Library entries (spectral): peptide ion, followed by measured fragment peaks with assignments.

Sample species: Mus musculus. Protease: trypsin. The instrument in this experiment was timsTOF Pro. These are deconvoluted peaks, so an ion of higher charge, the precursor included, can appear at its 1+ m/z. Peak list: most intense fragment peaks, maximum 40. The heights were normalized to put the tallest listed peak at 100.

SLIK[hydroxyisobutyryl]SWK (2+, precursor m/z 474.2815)
(747.440;100.0) [y5]
(947.558;46.9) [p]
(634.357;42.5) [y4]
(420.224;5.7) [y3]
(466.203;4.8)
(748.342;4.7)
(946.465;3.8)
(686.401;3.7)
(932.471;3.7)
(375.220;3.4)
(422.230;3.3)
(417.683;3.1)
(723.553;2.7)
(415.255;2.6) [internal IK[hydroxyisobutyryl]S]
(806.249;2.6)
(528.337;2.5) [b4]
(828.399;2.5)
(422.260;2.4) [y6-NH3(2+)]
(569.304;2.4)
(566.571;2.4)
(431.211;2.4)
(447.749;2.1)
(452.899;2.1)
(834.420;2.1)
(365.216;2.1) [y5-H2O(2+)]
(616.235;2.0)
(604.337;1.9)
(689.315;1.9)
(654.845;1.9)
(615.365;1.9) [b5]
(486.262;1.8)
(484.301;1.8)
(711.424;1.8)
(274.129;1.8)
(612.299;1.7)
(506.254;1.7)
(586.325;1.7)
(748.260;1.6)
(778.423;1.6)
(734.449;1.6)
How sure: fairly confident

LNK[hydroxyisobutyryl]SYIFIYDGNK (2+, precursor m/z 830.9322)
(1662.797;100.0)
(856.418;14.1) [y7]
(1433.725;14.1) [y11]
(1643.843;13.6)
(1219.598;10.7) [y10]
(1418.692;10.1)
(969.497;9.6) [y8]
(596.265;5.9) [y5]
(1132.565;5.8) [y9]
(860.439;4.6)
(802.466;4.1)
(1065.590;3.8) [b8]
(1574.831;3.8)
(674.353;3.4) [b5-H2O]
(1048.578;3.3) [b8-NH3]
(805.442;3.3) [b6]
(1641.768;3.1)
(443.264;3.0)
(442.271;2.9) [b3]
(585.805;2.9)
(512.311;2.9)
(518.254;2.8)
(1662.106;2.7)
(1547.782;2.7) [y12]
(936.499;2.7)
(826.782;2.7)
(708.367;2.7) [y11-H2O(2+)]
(494.266;2.6)
(934.516;2.6) [b7-H2O]
(468.247;2.6) [b7-NH3(2+)]
(718.894;2.5)
(657.326;2.5)
(319.180;2.4)
(433.200;2.4) [y4]
(1385.728;2.3)
(802.387;2.3)
(377.173;2.2)
(376.189;2.2)
(651.344;2.2)
(692.363;2.2) [b5]
How sure: fairly confident

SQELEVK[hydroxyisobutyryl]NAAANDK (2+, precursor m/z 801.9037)
(1602.795;100.0) [p]
(917.469;19.8) [y8]
(703.337;13.7) [y7]
(1016.539;12.7) [y9]
(1145.581;9.8) [y10]
(686.336;8.6) [b6]
(587.267;7.4) [b5]
(345.139;7.3) [b3]
(1585.779;7.3)
(447.221;6.6) [y4]
(458.225;5.0) [b4]
(518.258;3.5) [y5]
(1258.678;3.1)
(589.297;2.7) [y6]
(1387.705;2.6) [y12]
(1567.769;2.3)
(1606.730;2.1)
(785.391;1.9)
(1085.547;1.8) [b9]
(901.466;1.8)
(707.822;1.6)
(668.324;1.6) [b6-H2O]
(669.296;1.1)
(749.881;1.0)
How sure: fairly confident

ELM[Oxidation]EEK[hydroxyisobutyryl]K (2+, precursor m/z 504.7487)
(1008.492;100.0) [p]
(990.482;70.9)
(766.364;61.6) [y5]
(619.328;41.2) [y4]
(1007.541;38.9)
(926.483;27.8)
(372.157;20.9) [b3-H2O]
(972.473;20.5)
(601.319;12.3) [y4-H2O]
(490.286;10.4) [y3]
(361.245;10.3) [y2]
(1008.422;8.8)
(501.200;8.8) [b4-H2O]
(440.229;7.9) [y6(2+)]
(954.464;7.5)
(944.502;7.3)
(748.345;7.1) [y5-H2O]
(1259.481;5.7)
(844.375;5.6) [b6-H2O]
(390.174;5.1) [b3]
(454.737;5.0)
(648.253;5.0) [b5]
(452.724;4.0)
(215.140;3.5) [a2]
(703.356;3.3)
(473.213;3.1)
(846.366;3.0)
(746.390;3.0)
(1008.262;2.8)
(862.398;2.6) [b6]
(389.701;2.3)
(495.238;2.3)
(587.297;2.1)
(243.132;2.1) [b2]
(631.324;2.1)
(763.384;2.0)
(702.348;1.9)
(889.432;1.8)
(631.242;1.8)
(498.005;1.8)
How sure: fairly confident